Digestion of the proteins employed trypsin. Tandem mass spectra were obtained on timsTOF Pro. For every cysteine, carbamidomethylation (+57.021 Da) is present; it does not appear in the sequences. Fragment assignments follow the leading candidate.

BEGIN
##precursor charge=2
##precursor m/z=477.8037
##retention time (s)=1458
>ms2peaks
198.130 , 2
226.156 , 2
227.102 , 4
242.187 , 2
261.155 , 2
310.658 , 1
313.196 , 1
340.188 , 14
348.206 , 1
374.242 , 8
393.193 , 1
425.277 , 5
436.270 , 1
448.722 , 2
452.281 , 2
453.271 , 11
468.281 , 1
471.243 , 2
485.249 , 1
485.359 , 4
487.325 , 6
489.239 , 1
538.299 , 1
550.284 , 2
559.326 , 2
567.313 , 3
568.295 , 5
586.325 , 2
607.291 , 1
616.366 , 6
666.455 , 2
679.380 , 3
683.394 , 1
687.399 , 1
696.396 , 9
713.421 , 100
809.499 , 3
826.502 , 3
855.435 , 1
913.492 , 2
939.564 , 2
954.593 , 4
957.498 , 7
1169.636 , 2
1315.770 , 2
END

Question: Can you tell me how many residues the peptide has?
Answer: It has 8 residues.

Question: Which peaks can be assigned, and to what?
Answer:
ion	m/z
y6	713.421
internal-IPE	340.188
internal-IPEI	453.271
y6-NH3	696.396
y3	374.242
y4	487.325
y5	616.366
parent	954.593
internal-PE	227.102
y7	826.502
internal-PEILN	567.313
y2	261.155
b2	242.187
b4	468.281
y6-H2O 2+	348.206

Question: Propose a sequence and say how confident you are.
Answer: KIPEILNK
Probability: 0.99
Other contenders: none close

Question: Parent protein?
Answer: UDP-3-O-[3-hydroxymyristoyl] glucosamine N-acyltransferase (SAMN05444388_11084, A0A1M5SPS5), residues 300 to 307; number of other genes with the same peptide: 1.

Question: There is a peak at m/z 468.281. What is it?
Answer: That's b4 at m/z 468.281, in other words the first 4 residues (KIPE), charge 1+.

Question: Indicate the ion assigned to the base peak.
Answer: That peak, m/z 713.421, is y6: the last 6 residues (PEILNK), charge 1+.

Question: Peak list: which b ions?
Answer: b2 and b4.